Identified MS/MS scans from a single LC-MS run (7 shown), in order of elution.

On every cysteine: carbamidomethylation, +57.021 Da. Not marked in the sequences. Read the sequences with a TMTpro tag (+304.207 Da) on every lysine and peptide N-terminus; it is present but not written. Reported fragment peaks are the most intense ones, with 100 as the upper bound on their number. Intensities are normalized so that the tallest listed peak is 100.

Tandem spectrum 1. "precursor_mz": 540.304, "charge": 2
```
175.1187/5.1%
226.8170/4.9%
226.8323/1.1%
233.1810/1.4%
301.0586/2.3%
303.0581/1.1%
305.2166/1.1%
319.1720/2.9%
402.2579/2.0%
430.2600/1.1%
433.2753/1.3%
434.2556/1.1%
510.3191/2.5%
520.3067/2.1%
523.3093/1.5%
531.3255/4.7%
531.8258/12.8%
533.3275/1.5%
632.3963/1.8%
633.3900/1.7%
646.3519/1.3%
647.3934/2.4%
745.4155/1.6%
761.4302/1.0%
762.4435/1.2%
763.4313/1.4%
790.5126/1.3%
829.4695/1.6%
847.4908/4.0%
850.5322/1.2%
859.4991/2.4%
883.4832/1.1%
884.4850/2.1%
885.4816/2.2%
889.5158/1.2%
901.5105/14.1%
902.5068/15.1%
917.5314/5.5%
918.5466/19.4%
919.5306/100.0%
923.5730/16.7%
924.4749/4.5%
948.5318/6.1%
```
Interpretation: EVVESGR
Estimated confidence: 90%
Monoisotopic mass: 1078.5943 Da
Bond coverage: 5 of 6
Source protein: dolichyl-phosphate beta-glucosyltransferase (Bd2270, Q6MKV7)
Taxon: Bdellovibrio bacteriovorus
Stretches of unproven order: S5-G6
Annotated peaks: 175.1187 y1+, 319.1720 y3+, 632.3963 b3+, 533.3275 b2+, 646.3519 y6+, 305.2166 whole tag, 434.2556 b1+, 761.4302 b4+

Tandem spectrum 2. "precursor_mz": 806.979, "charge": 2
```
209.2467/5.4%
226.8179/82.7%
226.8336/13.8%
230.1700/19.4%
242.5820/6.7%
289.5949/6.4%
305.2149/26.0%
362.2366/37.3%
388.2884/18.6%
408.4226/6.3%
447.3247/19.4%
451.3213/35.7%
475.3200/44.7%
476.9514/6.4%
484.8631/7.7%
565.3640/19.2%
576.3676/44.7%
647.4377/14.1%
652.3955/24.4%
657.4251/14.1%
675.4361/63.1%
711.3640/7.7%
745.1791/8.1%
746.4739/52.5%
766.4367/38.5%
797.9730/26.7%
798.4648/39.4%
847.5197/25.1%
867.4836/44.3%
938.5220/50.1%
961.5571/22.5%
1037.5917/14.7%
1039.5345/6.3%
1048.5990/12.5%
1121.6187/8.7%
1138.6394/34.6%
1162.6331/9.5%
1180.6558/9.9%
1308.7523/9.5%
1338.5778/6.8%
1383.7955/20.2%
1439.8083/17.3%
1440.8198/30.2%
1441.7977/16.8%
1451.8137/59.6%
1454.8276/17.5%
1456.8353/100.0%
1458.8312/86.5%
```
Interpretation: GITVATNSNK
Estimated confidence: 99%
Monoisotopic mass: 1611.9441 Da
Bond coverage: 9 of 9
Source protein: Lipoprotein (Bd0735, Q6MPV5)
Taxon: Bdellovibrio bacteriovorus
Stretches of unproven order: none
Annotated peaks: 675.4361 b4+, 746.4739 b5+, 938.5220 y6+, 576.3676 b3+, 475.3200 b2+, 867.4836 y5+, 798.4648 parent-NH3++, 766.4367 y4+, 362.2366 b1+, 451.3213 y1+, 1138.6394 y8+, 797.9730 parent-H2O++, 305.2149 whole tag, 847.5197 b6+, 652.3955 y3+, 961.5571 b7+, 447.3247 a2+, 565.3640 y2+, 1037.5917 y7+, 647.4377 a4+, 657.4251 b4-H2O+, 1048.5990 b8+, 1162.6331 b9+, 1121.6187 y8-NH3+

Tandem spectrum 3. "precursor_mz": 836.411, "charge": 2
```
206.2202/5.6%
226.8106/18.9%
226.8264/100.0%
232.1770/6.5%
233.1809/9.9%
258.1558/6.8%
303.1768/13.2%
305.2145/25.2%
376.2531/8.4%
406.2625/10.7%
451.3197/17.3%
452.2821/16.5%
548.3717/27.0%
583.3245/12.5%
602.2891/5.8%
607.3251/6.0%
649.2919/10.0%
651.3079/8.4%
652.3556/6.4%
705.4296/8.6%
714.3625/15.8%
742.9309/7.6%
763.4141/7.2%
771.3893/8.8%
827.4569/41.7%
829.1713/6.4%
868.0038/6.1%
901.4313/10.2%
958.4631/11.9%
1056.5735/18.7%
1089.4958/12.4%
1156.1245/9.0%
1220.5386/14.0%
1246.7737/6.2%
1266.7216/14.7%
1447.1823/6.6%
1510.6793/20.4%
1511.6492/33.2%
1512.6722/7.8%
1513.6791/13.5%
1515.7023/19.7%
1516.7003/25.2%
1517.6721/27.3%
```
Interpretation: FMMGPSVGEEQR
Estimated confidence: 90%
Monoisotopic mass: 1670.8081 Da
Bond coverage: 5 of 11
Source protein: Uncharacterized protein (Bd0739, Q6MPV1)
Taxon: Bdellovibrio bacteriovorus
Stretches of unproven order: P5-E10, Q11-R12
Annotated peaks: 305.2145 whole tag, 452.2821 b1+, 714.3625 b3+, 1220.5386 y11+, 303.1768 y2+, 583.3245 b2+, 1089.4958 y10+, 958.4631 y9+, 901.4313 y8+, 771.3893 b4+

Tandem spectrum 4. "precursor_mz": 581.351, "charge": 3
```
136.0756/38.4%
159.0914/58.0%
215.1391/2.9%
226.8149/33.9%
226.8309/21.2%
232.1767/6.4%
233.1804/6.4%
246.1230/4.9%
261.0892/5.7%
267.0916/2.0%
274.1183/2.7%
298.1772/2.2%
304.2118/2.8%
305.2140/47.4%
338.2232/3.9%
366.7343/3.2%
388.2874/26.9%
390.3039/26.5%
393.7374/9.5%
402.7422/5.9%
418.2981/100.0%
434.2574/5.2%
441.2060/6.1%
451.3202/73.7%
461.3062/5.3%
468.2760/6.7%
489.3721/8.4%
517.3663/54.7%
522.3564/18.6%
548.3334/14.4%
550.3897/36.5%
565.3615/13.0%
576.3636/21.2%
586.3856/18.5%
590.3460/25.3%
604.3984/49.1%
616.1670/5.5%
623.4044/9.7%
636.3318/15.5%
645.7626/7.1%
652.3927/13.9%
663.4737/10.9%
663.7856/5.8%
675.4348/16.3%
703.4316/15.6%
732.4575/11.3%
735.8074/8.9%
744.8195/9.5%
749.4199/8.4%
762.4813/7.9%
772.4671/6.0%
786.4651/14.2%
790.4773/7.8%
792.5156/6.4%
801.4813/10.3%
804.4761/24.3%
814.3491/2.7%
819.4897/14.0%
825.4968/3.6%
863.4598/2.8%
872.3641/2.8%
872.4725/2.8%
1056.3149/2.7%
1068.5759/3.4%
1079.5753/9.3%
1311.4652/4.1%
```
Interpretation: TGLVGSMEIVK
Estimated confidence: 99%
Monoisotopic mass: 1741.0305 Da
Bond coverage: 8 of 10
Source protein: Replicative DNA helicase (dnaB, Q6MRN7)
Taxon: Bdellovibrio bacteriovorus
Stretches of unproven order: T1-L3
Annotated peaks: 451.3202 y1+, 305.2140 whole tag, 550.3897 y2+, 576.3636 b3+, 675.4348 b4+, 819.4897 b6+, 732.4575 b5+, 663.4737 y3+, 801.4813 b6-H2O+, 1079.5753 b8+, 792.5156 y4+

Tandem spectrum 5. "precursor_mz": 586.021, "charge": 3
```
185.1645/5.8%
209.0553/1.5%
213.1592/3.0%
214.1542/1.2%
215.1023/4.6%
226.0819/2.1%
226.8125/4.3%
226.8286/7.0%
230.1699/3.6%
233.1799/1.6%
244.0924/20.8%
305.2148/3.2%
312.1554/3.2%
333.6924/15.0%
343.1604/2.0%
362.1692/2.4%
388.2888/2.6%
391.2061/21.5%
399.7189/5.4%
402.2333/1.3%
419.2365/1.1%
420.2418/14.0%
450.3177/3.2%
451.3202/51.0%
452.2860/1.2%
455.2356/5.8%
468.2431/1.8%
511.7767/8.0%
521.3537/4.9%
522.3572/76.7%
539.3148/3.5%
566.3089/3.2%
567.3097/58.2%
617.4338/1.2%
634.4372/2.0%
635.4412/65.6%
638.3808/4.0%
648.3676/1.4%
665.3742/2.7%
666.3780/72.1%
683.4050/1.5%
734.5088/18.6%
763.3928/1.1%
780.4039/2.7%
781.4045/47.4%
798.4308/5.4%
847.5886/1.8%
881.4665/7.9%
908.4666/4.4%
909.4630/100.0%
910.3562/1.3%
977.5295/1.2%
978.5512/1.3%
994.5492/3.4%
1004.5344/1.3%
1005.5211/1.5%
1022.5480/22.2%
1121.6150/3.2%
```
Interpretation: DFVDQLVLAK
Estimated confidence: 99%
Monoisotopic mass: 1755.0428 Da
Bond coverage: 9 of 9
Source protein: Aconitate hydratase A (leuC, Q6MJJ3)
Taxon: Bdellovibrio bacteriovorus
Stretches of unproven order: none
Annotated peaks: 909.4630 b5+, 522.3572 y2+, 666.3780 b3+, 635.4412 y3+, 567.3097 b2+, 451.3202 y1+, 781.4045 b4+, 1022.5480 b6+, 244.0924 internal DQ, 734.5088 y4+, 420.2418 b1+, 881.4665 a5+, 185.1645 internal LV-CO, 215.1023 internal VD, 638.3808 a3+, 539.3148 a2+, 994.5492 a6+, 305.2148 whole tag, 1121.6150 b7+, 213.1592 internal LV, 362.1692 internal FVD, 343.1604 internal VDQ, 847.5886 y5+, 1005.5211 b6-NH3+, 648.3676 b3-H2O+, 1004.5344 b6-H2O+, 617.4338 y3-H2O+, 763.3928 b4-H2O+

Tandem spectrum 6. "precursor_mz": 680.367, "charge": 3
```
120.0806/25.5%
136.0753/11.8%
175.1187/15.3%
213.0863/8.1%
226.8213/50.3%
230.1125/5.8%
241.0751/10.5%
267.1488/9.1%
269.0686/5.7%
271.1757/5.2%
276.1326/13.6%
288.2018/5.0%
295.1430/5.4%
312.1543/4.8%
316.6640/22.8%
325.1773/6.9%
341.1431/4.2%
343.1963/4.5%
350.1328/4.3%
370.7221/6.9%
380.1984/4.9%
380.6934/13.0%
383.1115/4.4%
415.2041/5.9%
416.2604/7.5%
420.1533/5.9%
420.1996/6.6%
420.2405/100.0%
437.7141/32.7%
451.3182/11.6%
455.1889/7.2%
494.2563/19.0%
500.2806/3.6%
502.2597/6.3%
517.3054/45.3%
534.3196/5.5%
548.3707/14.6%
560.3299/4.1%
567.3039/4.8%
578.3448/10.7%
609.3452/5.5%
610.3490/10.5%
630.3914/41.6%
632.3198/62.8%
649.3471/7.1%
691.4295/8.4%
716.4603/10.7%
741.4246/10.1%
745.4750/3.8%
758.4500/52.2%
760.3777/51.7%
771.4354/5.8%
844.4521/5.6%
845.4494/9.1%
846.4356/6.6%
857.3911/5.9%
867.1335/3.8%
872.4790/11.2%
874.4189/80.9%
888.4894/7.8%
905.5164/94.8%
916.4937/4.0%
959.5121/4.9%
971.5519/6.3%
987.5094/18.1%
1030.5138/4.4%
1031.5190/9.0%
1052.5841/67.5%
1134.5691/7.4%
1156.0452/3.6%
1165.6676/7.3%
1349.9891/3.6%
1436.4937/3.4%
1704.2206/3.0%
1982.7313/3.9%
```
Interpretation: DPDQNLFFQITQLR
Estimated confidence: 99%
Monoisotopic mass: 2038.0808 Da
Bond coverage: 12 of 13
Source protein: Cis/trans isomerase (cti, Q6MMH8)
Taxon: Bdellovibrio bacteriovorus
Stretches of unproven order: P2-D3
Annotated peaks: 420.2405 b1+, 905.5164 y7+, 874.4189 b5+, 1052.5841 y8+, 632.3198 b3+, 758.4500 y6+, 760.3777 b4+, 517.3054 y4+, 630.3914 y5+, 120.0806 immonium F, 987.5094 b6+, 175.1187 y1+, 276.1326 internal FQ, 741.4246 y6-NH3+, 267.1488 internal FF-CO, 213.0863 internal PD, 888.4894 y7-NH3+, 416.2604 y3+, 1134.5691 b7+, 1165.6676 y9+, 455.1889 internal PDQN, 370.7221 y6-H2O++, 857.3911 b5-NH3+, 230.1125 internal TQ, 295.1430 internal FF, 271.1757 y2-NH3+, 288.2018 y2+, 959.5121 a6+, 343.1963 internal QIT, 341.1431 internal PDQ, 500.2806 y4-NH3+

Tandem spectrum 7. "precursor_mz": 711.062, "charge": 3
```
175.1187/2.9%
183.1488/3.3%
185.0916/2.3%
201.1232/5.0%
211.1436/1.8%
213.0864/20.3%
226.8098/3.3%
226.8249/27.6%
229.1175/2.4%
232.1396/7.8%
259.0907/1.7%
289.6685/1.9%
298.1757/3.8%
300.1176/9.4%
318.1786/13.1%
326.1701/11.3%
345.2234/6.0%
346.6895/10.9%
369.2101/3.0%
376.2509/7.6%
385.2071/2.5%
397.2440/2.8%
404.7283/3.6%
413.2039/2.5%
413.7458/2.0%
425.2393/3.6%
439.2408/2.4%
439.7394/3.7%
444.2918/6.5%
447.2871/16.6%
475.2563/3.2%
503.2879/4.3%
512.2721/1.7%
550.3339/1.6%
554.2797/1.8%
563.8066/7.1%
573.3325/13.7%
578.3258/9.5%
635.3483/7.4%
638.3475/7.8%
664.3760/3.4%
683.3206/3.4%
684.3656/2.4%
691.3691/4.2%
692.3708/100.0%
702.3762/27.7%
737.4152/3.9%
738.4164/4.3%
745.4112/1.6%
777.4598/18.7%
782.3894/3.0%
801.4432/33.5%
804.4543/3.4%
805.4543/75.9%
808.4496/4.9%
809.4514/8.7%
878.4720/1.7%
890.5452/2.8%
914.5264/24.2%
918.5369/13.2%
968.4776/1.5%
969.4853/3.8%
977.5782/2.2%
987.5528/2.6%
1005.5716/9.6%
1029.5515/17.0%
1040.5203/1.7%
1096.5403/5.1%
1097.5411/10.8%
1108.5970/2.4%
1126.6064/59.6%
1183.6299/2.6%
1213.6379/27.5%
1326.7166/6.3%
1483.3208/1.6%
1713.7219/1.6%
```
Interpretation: AAMGGLLSPDIVEEVLGR
Estimated confidence: 99%
Monoisotopic mass: 2130.1679 Da
Bond coverage: 17 of 17
Source protein: Translation initiation factor IF-2 (infB, Q6MMS6)
Taxon: Bdellovibrio bacteriovorus
Stretches of unproven order: none
Annotated peaks: 692.3708 b5+, 805.4543 b6+, 1126.6064 y10+, 801.4432 y7+, 702.3762 y6+, 1213.6379 y11+, 914.5264 y8+, 213.0864 internal PD, 777.4598 a6+, 1029.5515 y9+, 447.2871 b2+, 573.3325 y5+, 918.5369 b7+, 326.1701 internal PDI, 1005.5716 b8+, 578.3258 b3+, 300.1176 internal SPD, 232.1396 y2+, 376.2509 b1+, 635.3483 b4+, 563.8066 y10++, 444.2918 y4+, 1326.7166 y12+, 345.2234 y3+, 201.1232 internal LS, 298.1757 internal LSP, 425.2393 internal PDIV, 683.3206 internal PDIVEE, 664.3760 a5+, 175.1187 y1+, 890.5452 a7+, 987.5528 b8-H2O+, 413.2039 internal LSPD, 1108.5970 y10-H2O+, 684.3656 y6-H2O+, 229.1175 internal DI, 185.0916 internal SP, 977.5782 a8+, 554.2797 internal PDIVE, 878.4720 y17++, 259.0907 internal EE, 550.3339 a3+

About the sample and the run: This sample is of Bdellovibrio bacteriovorus HD100 origin. The peptides result from digestion with trypsin. The measurements were made on Orbitrap Fusion Lumos.